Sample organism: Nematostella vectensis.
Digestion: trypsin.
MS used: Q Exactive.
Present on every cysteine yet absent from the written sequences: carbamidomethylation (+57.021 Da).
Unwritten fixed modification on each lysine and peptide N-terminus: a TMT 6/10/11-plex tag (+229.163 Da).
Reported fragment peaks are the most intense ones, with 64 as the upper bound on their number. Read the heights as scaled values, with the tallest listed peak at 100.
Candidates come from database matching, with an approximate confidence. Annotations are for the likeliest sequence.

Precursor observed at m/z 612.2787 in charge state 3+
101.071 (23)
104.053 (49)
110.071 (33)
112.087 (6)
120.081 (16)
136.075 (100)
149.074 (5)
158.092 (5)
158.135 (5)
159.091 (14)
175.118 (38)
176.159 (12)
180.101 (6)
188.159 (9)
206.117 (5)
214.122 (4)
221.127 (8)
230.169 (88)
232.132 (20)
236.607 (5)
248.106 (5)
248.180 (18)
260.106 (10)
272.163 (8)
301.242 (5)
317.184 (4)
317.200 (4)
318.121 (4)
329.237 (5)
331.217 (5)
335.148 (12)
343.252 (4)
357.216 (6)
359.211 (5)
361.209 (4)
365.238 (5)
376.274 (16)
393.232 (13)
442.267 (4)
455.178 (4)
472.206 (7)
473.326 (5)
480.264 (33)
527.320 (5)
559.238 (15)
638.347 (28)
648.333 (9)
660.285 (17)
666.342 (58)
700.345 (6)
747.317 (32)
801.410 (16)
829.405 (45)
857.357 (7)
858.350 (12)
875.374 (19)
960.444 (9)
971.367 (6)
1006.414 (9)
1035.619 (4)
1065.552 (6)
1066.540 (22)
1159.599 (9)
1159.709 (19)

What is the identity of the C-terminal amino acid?
R, arginine.

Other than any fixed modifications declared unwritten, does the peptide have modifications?
None to report.

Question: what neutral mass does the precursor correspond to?
With 1.00728 as the proton mass, (m/z − 1.00728) × 3 = 1833.814 Da.

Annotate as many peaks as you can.
y1 +R at 175.118; y2 +C at 335.148; y3 +H at 472.206; y3 2+ at 236.607; y4 +S at 559.238; y5 +T at 660.285; y6 +S at 747.317; y7 +Q at 875.374; y8 +M at 1006.414; b1 +Y at 393.232; b2 +S at 480.264; b3 +W at 666.342; b4 +Y at 829.405; b5 +M at 960.444; y1-NH3 at 158.092; y2-NH3 at 318.121; y3-NH3 at 455.178; y7-H2O at 857.357; y7-NH3 at 858.350; b3-H2O at 648.333; a1 at 365.238; a3 at 638.347; a4 at 801.410; int MQ at 260.106; immonium Q at 101.071; immonium M at 104.053; immonium H at 110.071; immonium R-NH3 at 112.087; immonium Y at 136.075; immonium W at 159.091; whole tag at 230.169

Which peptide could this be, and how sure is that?
  YSWYMQSTSHCR (near certain, 99%)

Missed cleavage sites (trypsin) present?
Count: 0.

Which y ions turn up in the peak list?
y1, y2, y3, y4, y5, y6, y7 and y8.

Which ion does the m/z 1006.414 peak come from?
m/z 1006.414 is labelled y8, which refers to the last 8 residues (MQSTSHCR), charge 1+.